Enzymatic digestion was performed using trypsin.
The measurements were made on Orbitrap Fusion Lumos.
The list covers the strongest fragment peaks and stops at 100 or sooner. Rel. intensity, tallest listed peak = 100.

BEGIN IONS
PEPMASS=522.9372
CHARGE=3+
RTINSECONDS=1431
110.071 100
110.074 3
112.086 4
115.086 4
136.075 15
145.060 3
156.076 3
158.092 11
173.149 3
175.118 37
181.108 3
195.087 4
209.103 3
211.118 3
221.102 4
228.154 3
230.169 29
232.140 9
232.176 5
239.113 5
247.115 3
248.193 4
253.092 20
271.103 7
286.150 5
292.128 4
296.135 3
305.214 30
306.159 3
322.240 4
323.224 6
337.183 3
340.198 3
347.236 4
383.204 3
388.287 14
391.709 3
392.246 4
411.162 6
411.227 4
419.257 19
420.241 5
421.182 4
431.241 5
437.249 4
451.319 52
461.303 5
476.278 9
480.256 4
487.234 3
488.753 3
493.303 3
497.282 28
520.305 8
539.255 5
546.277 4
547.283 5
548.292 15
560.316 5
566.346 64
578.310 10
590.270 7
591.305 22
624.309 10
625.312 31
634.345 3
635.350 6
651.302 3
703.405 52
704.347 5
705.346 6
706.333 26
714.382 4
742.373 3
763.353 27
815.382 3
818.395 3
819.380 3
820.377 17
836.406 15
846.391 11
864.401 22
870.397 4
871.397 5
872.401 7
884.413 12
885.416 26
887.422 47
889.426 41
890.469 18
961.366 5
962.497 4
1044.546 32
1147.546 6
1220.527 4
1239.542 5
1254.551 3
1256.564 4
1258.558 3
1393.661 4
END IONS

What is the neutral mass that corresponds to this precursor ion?
1565.790 Da, found by subtracting 1.00728 from the m/z and multiplying the difference by 3.

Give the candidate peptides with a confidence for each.
1. (+304.21)-NGDDGTHDK(+304.21), probability 99%

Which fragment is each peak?
mz,ion
110.071,imm(H)
566.346,y2
451.319,y1
703.405,y3
305.214,intact tag
763.353,b5
706.333,b4
591.305,b3
864.401,b6
419.257,b1
836.406,a6
846.391,b6-H2O
476.278,b2
411.162,int. DGTH
431.241,y5++
296.135,int. GTH
488.753,y6++

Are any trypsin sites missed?
Missed sites: 0.

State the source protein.
Apoptotic chromatin condensation inducer in the nucleus (Acin1, Q9JIX8), residues 905 to 913.